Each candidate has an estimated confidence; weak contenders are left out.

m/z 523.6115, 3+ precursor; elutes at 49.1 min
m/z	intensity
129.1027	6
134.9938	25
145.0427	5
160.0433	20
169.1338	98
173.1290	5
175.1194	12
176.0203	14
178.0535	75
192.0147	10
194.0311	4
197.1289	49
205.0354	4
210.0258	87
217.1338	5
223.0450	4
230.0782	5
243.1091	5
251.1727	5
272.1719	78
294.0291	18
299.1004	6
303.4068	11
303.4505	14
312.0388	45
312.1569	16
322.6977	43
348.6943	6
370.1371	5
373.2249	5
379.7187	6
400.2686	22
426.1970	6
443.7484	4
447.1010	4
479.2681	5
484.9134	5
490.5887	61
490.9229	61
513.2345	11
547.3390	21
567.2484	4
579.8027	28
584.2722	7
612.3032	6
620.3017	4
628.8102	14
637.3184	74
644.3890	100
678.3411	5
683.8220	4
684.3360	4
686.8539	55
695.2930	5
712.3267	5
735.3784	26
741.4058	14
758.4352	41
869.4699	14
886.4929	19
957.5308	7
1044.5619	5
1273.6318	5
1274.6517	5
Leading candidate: VPVDNSAQNPFKPR
Assignment confidence: 0.99
PTMs: none
Matched intensity: 69%
Bond coverage: 13 of 13
Source protein: Exosome complex component 10 homolog (Dvir\GJ23053, B4M173)
Organism: Drosophila virilis
Residues whose order the peaks leave open: none
Fragment annotation: 175.1194 (y1 +R) | 272.1719 (y2 +P) | 400.2686 (y3 +K) | 547.3390 (y4 +F) | 644.3890 (y5 +P) | 322.6977 (y5²⁺) | 758.4352 (y6 +N) | 379.7187 (y6²⁺) | 886.4929 (y7 +Q) | 443.7484 (y7²⁺) | 957.5308 (y8 +A) | 479.2681 (y8²⁺) | 1044.5619 (y9 +S) | 579.8027 (y10²⁺ +N) | 1273.6318 (y11 +D) | 637.3184 (y11²⁺) | 686.8539 (y12²⁺ +V) | 735.3784 (y13²⁺ +P) | 490.5887 (y13³⁺) | 197.1289 (b2 +VP) | 612.3032 (b6) | 741.4058 (y6-NH3) | 869.4699 (y7-NH3) | 628.8102 (y11-NH3²⁺) | 678.3411 (y12-NH3²⁺) | 169.1338 (a2) | 230.0782 (internal DN) | 243.1091 (internal QN) | 312.1569 (internal PVD) | 373.2249 (internal PFK) | 426.1970 (internal PVDN) | 513.2345 (internal PVDNS) | 584.2722 (internal PVDNSA) | 490.9229 (y13³⁺ M+1)

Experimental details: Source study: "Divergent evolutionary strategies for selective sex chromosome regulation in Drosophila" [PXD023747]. The sample was sourced from Drosophila virilis. Experimental condition: treatment: FLAG-only control pull-down; extract: anti-FLAG affinity purification, on-bead tryptic digest. The proteins had been digested by trypsin. Acquired on Q Exactive HF with HCD.